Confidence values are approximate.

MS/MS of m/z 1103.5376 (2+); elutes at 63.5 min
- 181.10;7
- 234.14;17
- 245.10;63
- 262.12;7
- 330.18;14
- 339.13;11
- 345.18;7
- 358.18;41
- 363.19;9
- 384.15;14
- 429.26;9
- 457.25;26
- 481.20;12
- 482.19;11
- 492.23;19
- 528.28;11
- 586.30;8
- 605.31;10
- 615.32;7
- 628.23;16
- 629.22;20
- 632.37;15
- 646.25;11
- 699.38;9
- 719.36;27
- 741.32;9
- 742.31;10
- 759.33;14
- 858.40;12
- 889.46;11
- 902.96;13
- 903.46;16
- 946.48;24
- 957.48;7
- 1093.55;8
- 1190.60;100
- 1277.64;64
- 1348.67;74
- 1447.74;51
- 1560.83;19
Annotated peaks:
| m/z | ion |
|---|---|
| 234.14 | y(2) +SK |
| 363.19 | y(3) +E |
| 492.23 | y(4) +E |
| 605.31 | y(5) +I |
| 719.36 | y(6) +N |
| 889.46 | y(8) +GI |
| 946.48 | y(9) +G |
| 1093.55 | y(10) +F |
| 1190.60 | y(11) +P |
| 1277.64 | y(12) +S |
| 1348.67 | y(13) +A |
| 1447.74 | y(14) +V |
| 1560.83 | y(15) +I |
| 902.96 | y(17)^2 +PM(ox) |
| 646.25 | b(6) |
| 759.33 | b(7) +I |
| 858.40 | b(8) +V |
| 345.18 | y(3)-H2O |
| 384.15 | b(4)-H2O |
| 481.20 | b(5)-H2O |
| 482.19 | b(5)-NH3 |
| 629.22 | b(6)-NH3 |
| 741.32 | b(7)-H2O |
| 742.31 | b(7)-NH3 |
| 245.10 | int PM(ox) |
| 358.18 | int PM(ox)I |
| 457.25 | int PM(ox)IV |
| 528.28 | int PM(ox)IVA |
| 586.30 | int PFGGIN |
| 615.32 | int PM(ox)IVAS |
| 903.46 | y(17)^2 iso1 |
Peptide candidates:
* ETGNPM(ox)IVASPFGGINIEESK (0.99)
Precursor mass error: -0.8 ppm | Intensity explained: 89% | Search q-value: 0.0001 | Order taken from the database: E1-N4, P5-M6, G14-I15, S20-K21

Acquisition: Sample details: organism: Metallosphaera javensis; material: whole cells; treatment: none (host monoculture). Proteolysis was carried out with trypsin. MS/MS on Orbitrap Exploris 480, fragmentation by HCD.